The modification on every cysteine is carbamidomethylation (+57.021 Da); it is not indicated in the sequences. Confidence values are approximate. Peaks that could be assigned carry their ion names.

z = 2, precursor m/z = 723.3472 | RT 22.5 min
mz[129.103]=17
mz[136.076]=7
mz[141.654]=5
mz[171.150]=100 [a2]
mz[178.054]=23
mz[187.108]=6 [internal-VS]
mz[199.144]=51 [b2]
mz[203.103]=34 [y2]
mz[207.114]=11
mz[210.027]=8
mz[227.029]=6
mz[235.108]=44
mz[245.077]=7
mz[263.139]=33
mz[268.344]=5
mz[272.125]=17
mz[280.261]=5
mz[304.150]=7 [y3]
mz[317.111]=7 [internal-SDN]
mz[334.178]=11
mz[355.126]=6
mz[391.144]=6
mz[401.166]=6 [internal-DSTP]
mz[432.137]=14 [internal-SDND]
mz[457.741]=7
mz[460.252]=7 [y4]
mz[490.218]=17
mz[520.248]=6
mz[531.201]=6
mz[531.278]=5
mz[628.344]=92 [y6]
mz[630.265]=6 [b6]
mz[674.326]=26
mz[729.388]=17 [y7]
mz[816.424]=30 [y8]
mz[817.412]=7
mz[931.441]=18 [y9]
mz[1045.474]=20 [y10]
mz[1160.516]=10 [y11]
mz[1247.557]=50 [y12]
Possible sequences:
* VVSDNDSTPARTPS [high]
PTMs: none | Chemical formula: C58H96N18O25 | Precursor mass error: +0.3 ppm | Cleavages seen: 10 of 13 | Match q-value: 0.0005 | Precursor neutral mass: 1444.680 Da | Peptide ends: one end was not made by the enzyme | Order taken from the database: P9-A10, P13-S14

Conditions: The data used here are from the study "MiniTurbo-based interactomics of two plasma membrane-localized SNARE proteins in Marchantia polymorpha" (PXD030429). The sample derives from Marchantia polymorpha. Streptavidin or Myc-Trap pulldown, on-bead trypsin digestion, stage-tip desalting; nanoLC C18 (EASY-nLC) coupled to Q Exactive (Plus), DDA Top10/Top15 HCD. enzyme=trypsin. MS instrument: Q Exactive | fragmentation: HCD.